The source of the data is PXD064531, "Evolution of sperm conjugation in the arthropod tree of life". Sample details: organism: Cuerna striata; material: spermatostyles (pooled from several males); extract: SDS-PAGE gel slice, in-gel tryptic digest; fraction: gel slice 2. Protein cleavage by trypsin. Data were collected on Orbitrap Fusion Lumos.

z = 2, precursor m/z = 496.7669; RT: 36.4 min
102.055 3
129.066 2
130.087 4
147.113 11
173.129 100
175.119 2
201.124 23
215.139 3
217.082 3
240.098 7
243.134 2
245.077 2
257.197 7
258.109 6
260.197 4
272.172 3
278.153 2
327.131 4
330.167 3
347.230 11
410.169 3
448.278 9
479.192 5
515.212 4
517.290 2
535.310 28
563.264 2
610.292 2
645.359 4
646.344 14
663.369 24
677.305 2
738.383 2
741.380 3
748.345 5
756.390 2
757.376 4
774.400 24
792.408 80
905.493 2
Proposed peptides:
- SLEQSTSIK [99%]
Formula: C41H73N11O17; Calculated monoisotopic mass: 991.5186 Da; Intensity explained: 86%; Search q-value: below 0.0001; Observed mass: 991.519 Da; Residues whose order the peaks leave open: none
Fragment annotation: y1 at 147.113 | y2 at 260.197 | y3 at 347.230 | y4 at 448.278 | y5 at 535.310 | y6 at 663.369 | y7 at 792.408 | y8 at 905.493 | b2 at 201.124 | b3 at 330.167 | y1-NH3 at 130.087 | y6-H2O at 645.359 | y6-NH3 at 646.344 | y7-H2O at 774.400 | a2 at 173.129 | internal-LE-CO at 215.139 | internal-EQ-H2O at 240.098 | internal-LE at 243.134 | internal-EQ at 258.109 | imm. E at 102.055